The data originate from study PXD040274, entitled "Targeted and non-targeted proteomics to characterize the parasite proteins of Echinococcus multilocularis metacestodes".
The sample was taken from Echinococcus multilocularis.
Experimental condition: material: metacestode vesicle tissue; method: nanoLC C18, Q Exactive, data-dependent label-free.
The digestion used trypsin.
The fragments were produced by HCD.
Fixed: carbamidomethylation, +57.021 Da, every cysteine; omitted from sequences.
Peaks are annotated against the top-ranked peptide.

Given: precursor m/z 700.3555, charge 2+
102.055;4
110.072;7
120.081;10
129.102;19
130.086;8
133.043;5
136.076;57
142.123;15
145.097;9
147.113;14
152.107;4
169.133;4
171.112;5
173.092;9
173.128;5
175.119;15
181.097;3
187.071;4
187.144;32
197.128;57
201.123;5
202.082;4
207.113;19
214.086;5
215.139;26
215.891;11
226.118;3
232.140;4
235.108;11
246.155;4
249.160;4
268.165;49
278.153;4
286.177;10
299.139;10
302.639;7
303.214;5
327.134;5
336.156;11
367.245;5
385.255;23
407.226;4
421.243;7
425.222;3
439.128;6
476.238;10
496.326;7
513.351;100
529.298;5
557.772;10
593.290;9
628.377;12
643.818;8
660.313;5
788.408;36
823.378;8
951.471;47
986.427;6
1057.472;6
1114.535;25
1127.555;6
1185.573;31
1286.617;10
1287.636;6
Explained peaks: y1 at 147.11, y2 at 303.21, y4 at 513.35, y5 at 628.38, y6 at 788.41, y7 at 951.47, y7^2+ at 476.24, y8 at 1114.54, y8^2+ at 557.77, y9 at 1185.57, y9^2+ at 593.29, y10 at 1286.62, y10^2+ at 643.82, b2 at 215.14, b3 at 286.18, y1-H2O at 129.10, y1-NH3 at 130.09, y4-NH3 at 496.33, b2-H2O at 197.13, b3-H2O at 268.17, a2 at 187.14, int TA-CO at 145.10, int TA at 173.09, int AY-CO at 207.11, int AY at 235.11, int YY-CO at 299.14, int YY at 327.13, int TAY at 336.16, int PLR at 367.25, int YCD at 439.13, immonium C(cam) at 133.04, immonium Y at 136.08
Candidate sequences:
- ITAYYCDPLRK (99%)
Modifications: only the fixed ones | Chemical formula: C63H98N16O18S | Calculated monoisotopic mass: 1398.6966 Da | Share of listed intensity explained: 76% | Backbone bonds with an ion: 9 of 10 | Observed mass: 1398.696 Da | Residues the ladder does not order: P8-L9